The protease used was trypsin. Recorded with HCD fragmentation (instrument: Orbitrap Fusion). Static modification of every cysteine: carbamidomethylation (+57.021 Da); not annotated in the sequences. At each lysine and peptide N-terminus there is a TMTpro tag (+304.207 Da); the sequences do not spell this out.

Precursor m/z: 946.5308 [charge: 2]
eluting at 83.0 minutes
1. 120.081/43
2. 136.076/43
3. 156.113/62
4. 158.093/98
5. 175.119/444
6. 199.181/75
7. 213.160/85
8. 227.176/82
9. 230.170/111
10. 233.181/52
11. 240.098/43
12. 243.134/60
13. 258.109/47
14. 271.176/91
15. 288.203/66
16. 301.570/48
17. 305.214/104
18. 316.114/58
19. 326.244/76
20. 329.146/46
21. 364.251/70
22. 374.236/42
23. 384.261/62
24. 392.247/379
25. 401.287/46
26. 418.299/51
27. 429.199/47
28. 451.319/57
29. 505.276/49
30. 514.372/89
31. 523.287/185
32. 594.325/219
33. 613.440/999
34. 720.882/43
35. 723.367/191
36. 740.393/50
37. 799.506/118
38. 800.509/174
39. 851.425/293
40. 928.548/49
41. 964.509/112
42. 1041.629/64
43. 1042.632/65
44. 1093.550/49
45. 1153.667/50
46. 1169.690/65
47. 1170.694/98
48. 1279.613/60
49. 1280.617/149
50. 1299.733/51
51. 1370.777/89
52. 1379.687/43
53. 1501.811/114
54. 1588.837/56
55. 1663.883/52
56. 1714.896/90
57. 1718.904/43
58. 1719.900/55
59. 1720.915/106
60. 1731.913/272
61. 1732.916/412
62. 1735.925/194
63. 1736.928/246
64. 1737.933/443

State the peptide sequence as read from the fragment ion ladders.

The precursor is at m/z 946.5308, its charge is 2+, and its neutral mass is 1891.047 Da.

y series, read from the C-terminus, beginning at water plus a proton (19.018):
y1 175.119: +156.101 = R
y2 288.203: +113.084 = L/I
y3 401.287: +113.084 = L/I
y4 514.372: +113.085 = L/I
y5 613.440: +99.068 = V
y(n) 799.506: +186.066 = a gap (could be W, or A + D, or E + G, in either order)
y(n) 928.548: +129.042 = E
y(n) 1041.629: +113.081 = L/I
y(n) 1169.690: +128.061 = Q
Difference between MH+ and the last y ion: 722.36 = a gap (residues unknown)

b series read N-terminus first; origin at a proton (1.007):
b1 392.247: +391.240 = S with the terminal +304.21
b2 523.287: +131.040 = M
b3 594.325: +71.038 = A
b4 723.367: +129.042 = E
b5 851.425: +128.058 = Q
b6 964.509: +113.084 = L/I
b7 1093.550: +129.041 = E
b(n) 1279.613: +186.063 = a gap (could be W, or A + D, or E + G, in either order)

Sequence with mass gaps: SMAEQLE<186.063>VLLLR. Mass does not tell L from I, so L stands for either.

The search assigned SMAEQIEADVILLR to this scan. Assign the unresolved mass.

AD weighs 186.064, for the gap of 186.063.
Total: 1891.041 Da calculated, 1891.047 Da from the precursor.

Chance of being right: 99%
What each peak is:
158.09 → y1-NH3
175.12 → y1
199.18 → IL-CO internal
213.16 → VI internal
227.18 → IL internal
240.10 → EQ-H2O internal
243.13 → IE internal
258.11 → EQ internal
271.18 → y2-NH3
288.20 → y2
305.21 → intact tag
316.11 → EAD internal
326.24 → VIL internal
329.15 → AEQ internal
364.25 → a1
384.26 → y3-NH3
392.25 → b1
401.29 → y3
429.20 → IEAD internal
505.28 → b2-H2O
514.37 → y4
523.29 → b2
594.33 → b3
613.44 → y5
723.37 → b4
799.51 → y7
851.43 → b5
928.55 → y8
964.51 → b6
1041.63 → y9
1042.63 → y9 iso1
1093.55 → b7
1169.69 → y10
1279.61 → b9